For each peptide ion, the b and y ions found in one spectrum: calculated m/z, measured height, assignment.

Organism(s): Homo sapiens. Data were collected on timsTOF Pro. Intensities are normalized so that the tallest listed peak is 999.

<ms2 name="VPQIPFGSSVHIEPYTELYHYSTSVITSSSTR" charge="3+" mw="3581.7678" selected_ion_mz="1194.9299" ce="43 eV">
<mz>438.271 638.310 713.352 751.394 851.426 937.495 941.473 1012.546 1096.529 1125.575 1161.050 1229.608 1262.689 1573.259 1629.801</mz>
<rel>905 743 811 726 623 427 717 785 768 461 77 683 444 999 675</rel>
<assignment>"b4" "y6" "y13²⁺" "y7" "y15²⁺" "y9" "b17²⁺" "b10" "y19²⁺" "y11" "y20²⁺" "b21²⁺" "b12" "y28²⁺" "y29²⁺"</assignment>
</ms2>

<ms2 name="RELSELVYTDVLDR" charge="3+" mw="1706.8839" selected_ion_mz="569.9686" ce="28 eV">
<mz>290.146 403.230 414.235 486.267 502.298 546.290 547.298 615.310 617.325 718.373 728.394 827.462 881.436 980.505 990.525</mz>
<rel>283 396 805 531 320 522 774 846 266 572 972 459 999 292 216</rel>
<assignment>"y2" "y3" "b7²⁺" "b4" "y4" "b9²⁺" "y9²⁺" "b5" "y5" "y6" "b6" "b7" "y7" "y8" "b8"</assignment>
</ms2>

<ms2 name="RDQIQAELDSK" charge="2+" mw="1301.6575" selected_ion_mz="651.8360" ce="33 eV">
<mz>349.172 513.278 641.337 712.374 954.500 1069.527 1156.559</mz>
<rel>283 999 310 707 946 946 557</rel>
<assignment>"y3" "b4" "b5" "b6" "b8" "b9" "b10"</assignment>
</ms2>

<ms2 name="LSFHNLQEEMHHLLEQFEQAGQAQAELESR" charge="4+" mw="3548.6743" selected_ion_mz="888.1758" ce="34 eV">
<mz>243.129 391.194 504.278 516.259 544.770 633.320 644.318 704.357 752.344 832.416 903.453 929.949 993.978 1031.512 1088.533 1092.538 1132.034 1159.570 1161.067 1196.063 1229.562 1231.582 1260.092</mz>
<rel>930 999 196 280 469 415 346 338 361 469 296 480 473 138 323 315 365 181 411 380 288 361 254</rel>
<assignment>"b4²⁺" "y3" "y4" "y9²⁺" "y10²⁺" "y5" "y12²⁺" "y6" "b12²⁺" "y7" "y8" "b15²⁺" "b16²⁺" "y9" "y10" "y19²⁺" "b18²⁺" "y11" "y20²⁺" "b19²⁺" "b10" "b20²⁺" "b21²⁺"</assignment>
</ms2>

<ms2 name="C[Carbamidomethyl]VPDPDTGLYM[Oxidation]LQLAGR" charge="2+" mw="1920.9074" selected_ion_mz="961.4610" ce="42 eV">
<mz>260.106 416.262 472.186 785.313 804.440 967.503 1080.587 1137.609 1450.736</mz>
<rel>659 510 545 999 439 283 128 687 638</rel>
<assignment>"b2" "y4" "b4" "b7" "y7" "y8" "y9" "y10" "y13"</assignment>
</ms2>

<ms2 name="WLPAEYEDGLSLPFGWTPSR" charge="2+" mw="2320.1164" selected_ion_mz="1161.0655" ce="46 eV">
<mz>262.151 300.171 359.204 397.223 460.251 468.261 597.303 646.331 703.352 760.366 850.421 889.409 947.473 1004.436 1060.557 1061.457 1147.589 1174.542 1260.674 1261.573 1317.695 1374.658 1432.722 1561.765</mz>
<rel>98 172 259 72 355 122 132 307 122 214 86 351 999 175 329 72 379 126 45 145 136 78 94 97</rel>
<assignment>"y2" "b2" "y3" "b3" "y4" "b4" "b5" "y5" "y6" "b6" "y7" "b7" "y8" "b8" "y9" "b9" "y10" "b10" "y11" "b11" "y12" "b12" "y13" "y14"</assignment>
</ms2>